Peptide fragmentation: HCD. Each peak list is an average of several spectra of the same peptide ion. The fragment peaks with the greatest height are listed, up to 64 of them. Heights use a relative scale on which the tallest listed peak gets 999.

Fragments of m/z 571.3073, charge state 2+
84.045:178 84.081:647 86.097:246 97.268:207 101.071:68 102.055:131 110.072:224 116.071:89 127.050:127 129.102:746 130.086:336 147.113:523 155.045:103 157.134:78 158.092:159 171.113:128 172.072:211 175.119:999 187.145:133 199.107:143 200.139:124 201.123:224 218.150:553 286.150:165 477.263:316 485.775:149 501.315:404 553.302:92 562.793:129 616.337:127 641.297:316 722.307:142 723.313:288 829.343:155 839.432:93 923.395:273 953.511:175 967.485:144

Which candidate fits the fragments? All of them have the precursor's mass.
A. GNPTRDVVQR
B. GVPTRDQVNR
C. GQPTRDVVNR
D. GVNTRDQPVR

The answer is A.

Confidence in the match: very strong, 99%
What each peak is: 84.045 [immonium Q-NH3], 101.071 [immonium Q], 155.045 [b2-NH3], 158.092 [y1-NH3], 172.072 [b2], 175.119 [y1], 286.150 [y2-NH3], 477.263 [y8-NH3^2], 485.775 [y8^2], 501.315 [y4], 562.793 [precursor-NH3^2], 616.337 [y5], 641.297 [b6], 839.432 [b8], 953.511 [y8-NH3], 967.485 [b9]